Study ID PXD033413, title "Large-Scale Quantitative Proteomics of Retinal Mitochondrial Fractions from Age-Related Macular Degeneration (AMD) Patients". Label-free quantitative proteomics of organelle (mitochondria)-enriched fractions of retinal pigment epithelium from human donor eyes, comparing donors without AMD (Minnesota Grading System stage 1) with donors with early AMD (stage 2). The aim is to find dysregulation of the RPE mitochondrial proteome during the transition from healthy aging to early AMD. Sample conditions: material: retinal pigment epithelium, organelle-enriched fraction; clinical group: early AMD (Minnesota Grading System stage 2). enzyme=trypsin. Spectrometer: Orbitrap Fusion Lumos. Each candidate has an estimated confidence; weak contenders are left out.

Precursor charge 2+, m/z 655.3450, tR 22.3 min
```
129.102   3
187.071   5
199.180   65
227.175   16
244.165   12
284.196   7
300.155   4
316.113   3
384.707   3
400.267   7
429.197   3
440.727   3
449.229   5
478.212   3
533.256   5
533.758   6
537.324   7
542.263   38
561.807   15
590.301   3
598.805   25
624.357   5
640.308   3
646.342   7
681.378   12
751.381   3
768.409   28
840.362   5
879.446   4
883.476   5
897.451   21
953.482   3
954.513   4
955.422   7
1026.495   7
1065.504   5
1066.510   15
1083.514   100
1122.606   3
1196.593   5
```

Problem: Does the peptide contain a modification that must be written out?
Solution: No reportable modification.

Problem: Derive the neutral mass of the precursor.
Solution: It is 1308.675 Da, since (m/z − 1.00728) × 2 gives that value.

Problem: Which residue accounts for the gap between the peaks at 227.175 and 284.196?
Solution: The match is glycine (G): gap 57.021, residue mass 57.021.

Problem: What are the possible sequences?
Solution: IIGEESGSHRPK (confidence 99%)

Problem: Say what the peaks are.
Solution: 129.102 (y1-H2O); 187.071 (internal GE); 199.180 (a2); 227.175 (b2); 244.165 (y2); 284.196 (b3); 300.155 (internal IGE); 316.113 (internal GEE); 384.707 (y7 2+); 400.267 (y3); 429.197 (internal IGEE); 449.229 (y8 2+); 533.256 (y10-H2O 2+); 533.758 (y10-H2O 2+ isotope); 537.324 (y4); 542.263 (y10 2+); 598.805 (y11 2+); 624.357 (y5); 646.342 (precursor-H2O 2+); 681.378 (y6); 751.381 (y7-NH3); 768.409 (y7); 879.446 (y8-H2O); 897.451 (y8); 1026.495 (y9); 1065.504 (y10-H2O); 1083.514 (y10); 1196.593 (y11)

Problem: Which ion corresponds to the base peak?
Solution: Peak at m/z 1083.514, assigned y10: the last 10 residues (GEESGSHRPK), charge 1+.

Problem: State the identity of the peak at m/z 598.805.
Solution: That's y11 2+ at m/z 598.805, in other words the last 11 residues (IGEESGSHRPK), charge 2+.

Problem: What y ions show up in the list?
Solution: y2, y3, y4, y5, y6, y7, y8, y9, y10 and y11.